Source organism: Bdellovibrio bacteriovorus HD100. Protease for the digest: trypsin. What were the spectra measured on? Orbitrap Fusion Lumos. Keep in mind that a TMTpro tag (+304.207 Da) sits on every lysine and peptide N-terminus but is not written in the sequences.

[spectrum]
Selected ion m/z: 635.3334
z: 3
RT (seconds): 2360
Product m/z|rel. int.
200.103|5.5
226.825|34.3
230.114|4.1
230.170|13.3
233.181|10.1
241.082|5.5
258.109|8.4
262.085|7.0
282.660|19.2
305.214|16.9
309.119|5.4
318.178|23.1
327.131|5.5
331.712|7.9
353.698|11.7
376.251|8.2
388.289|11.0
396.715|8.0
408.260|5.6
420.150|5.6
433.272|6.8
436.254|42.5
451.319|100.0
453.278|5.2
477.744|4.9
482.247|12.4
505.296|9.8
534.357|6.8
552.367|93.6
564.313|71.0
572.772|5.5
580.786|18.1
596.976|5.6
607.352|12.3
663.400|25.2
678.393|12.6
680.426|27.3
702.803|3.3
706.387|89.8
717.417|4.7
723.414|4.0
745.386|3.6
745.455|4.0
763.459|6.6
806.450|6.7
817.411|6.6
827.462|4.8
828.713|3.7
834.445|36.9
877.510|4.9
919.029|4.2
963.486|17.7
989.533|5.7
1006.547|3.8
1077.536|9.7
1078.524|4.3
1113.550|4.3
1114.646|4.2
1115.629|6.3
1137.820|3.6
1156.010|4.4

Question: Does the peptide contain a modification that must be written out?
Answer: Yes. Mods: oxidation on M8.

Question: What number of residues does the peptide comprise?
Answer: It contains 11 residues.

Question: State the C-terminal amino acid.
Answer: Lysine, K.

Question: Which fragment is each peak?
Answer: 451.319 (y1); 552.367 (y2); 680.426 (y3); 827.462 (y4); 436.254 (b1); 564.313 (b2); 706.387 (b4); 834.445 (b5); 963.486 (b6); 1077.536 (b7); 534.357 (y2-H2O); 663.400 (y3-NH3); 331.712 (y3-H2O^2); 763.459 (y4-CH4SO); 877.510 (y5-CH4SO); 1006.547 (y6-CH4SO); 817.411 (b5-NH3); 408.260 (a1); 607.352 (a3); 678.393 (a4); 806.450 (a5); 200.103 (int. QA); 230.114 (int. QT); 258.109 (int. QE); 262.085 (int. NM(ox)); 305.214 (tag ion)

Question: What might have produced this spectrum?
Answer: MQAAQENM(ox)QTK, probability 99%